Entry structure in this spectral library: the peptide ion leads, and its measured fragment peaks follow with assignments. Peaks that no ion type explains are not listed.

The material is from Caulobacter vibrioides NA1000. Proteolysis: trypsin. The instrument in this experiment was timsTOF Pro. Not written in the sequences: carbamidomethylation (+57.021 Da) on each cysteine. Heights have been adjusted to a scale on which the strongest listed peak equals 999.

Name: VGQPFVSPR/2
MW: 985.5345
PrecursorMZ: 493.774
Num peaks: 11
272.172 39 y2
285.155 66 b3
342.174 27 y3-NH3
359.203 107 y3
458.270 110 y4
605.339 165 y5
702.392 999 y6
812.429 62 b8
830.447 31 y7
870.442 84 y8-NH3
887.474 102 y8
Probability correct: 99%

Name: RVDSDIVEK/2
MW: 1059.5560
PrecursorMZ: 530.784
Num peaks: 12
258.144 54 y2-H2O
371.205 97 b3
488.302 56 y4
522.275 57 precursor-NH3^2+
556.230 23 b5-NH3
573.261 300 b5
686.343 238 b6
757.422 188 a7
785.413 240 b7
886.463 38 a8
914.457 158 b8
1060.562 999 precursor
Probability correct: 99%

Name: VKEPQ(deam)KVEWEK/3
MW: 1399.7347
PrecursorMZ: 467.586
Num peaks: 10
415.198 200 VEW internal
454.266 171 b4
573.265 138 y4-H2O
578.290 590 y9-H2O^2+
587.294 165 y9^2+
591.279 323 y4
690.345 431 y5
947.484 282 y7
1044.536 999 y8
1301.676 717 y10
Probability correct: 95%

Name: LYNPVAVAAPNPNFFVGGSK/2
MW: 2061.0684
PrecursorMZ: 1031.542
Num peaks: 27
348.186 132 y4
367.234 152 PVAV internal
382.207 112 NPVA internal
391.195 230 b3
438.272 86 PVAVA internal
447.255 89 y5
488.245 114 b4
509.308 157 PVAVAA internal
559.326 131 a5
587.318 192 b5
594.326 183 y6
641.328 202 b6-NH3
658.356 562 b6
729.427 151 a7
740.395 300 b7-NH3
757.421 603 b7
828.462 363 b8
871.503 119 a9
882.466 128 b9-NH3
899.498 549 b9
952.488 144 y9
1163.585 999 y11
1234.616 394 y12
1305.664 438 y13
1404.744 199 y14
1671.885 590 y17
1785.930 271 y18
Probability correct: 99%